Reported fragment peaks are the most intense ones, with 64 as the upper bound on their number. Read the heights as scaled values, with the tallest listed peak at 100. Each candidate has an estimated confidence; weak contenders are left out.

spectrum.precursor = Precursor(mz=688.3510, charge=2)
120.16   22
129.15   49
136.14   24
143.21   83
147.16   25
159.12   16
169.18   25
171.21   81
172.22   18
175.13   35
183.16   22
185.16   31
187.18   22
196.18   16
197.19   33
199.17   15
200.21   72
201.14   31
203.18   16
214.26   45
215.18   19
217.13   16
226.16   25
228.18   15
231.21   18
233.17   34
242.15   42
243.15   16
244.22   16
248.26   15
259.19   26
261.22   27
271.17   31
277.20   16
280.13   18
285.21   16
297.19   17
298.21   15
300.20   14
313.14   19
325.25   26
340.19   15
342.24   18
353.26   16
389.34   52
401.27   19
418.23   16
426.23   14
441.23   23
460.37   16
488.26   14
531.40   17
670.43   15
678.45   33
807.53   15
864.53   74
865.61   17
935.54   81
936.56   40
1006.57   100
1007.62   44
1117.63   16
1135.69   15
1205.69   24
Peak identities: 120.16 Imm-F, 143.21 a2, 171.21 b2, 175.13 y1, 214.26 a3, 242.15 b3, 342.24 a4, 353.26 b4-NH3, 401.27 y3-NH3, 418.23 y3, 441.23 b5, 531.40 y4, 670.43 a8, 678.45 y5, 807.53 y6, 864.53 y7, 865.61 y7 13C, 935.54 y8, 936.56 y8 13C, 1006.57 y9, 1007.62 y9 13C, 1117.63 y10-NH3, 1205.69 y11
Shortlist:
* AVAQAAGEFLNER (almost certain)
Chemical formula: C59H94N18O20
Error: -1.3 ppm
Bond coverage: 10 of 12
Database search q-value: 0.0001
Taxon: Apis mellifera
Precursor neutral mass: 1374.687 Da
Order not fixed by the main ion series: A1-V2, N11-E12

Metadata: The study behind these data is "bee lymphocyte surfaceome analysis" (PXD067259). The sample originates from Apis mellifera. The digest was prepared with trypsin. How were the spectra acquired? On Orbitrap Exploris 240, using HCD. MS2 resolution: low (0.5 m/z tolerance).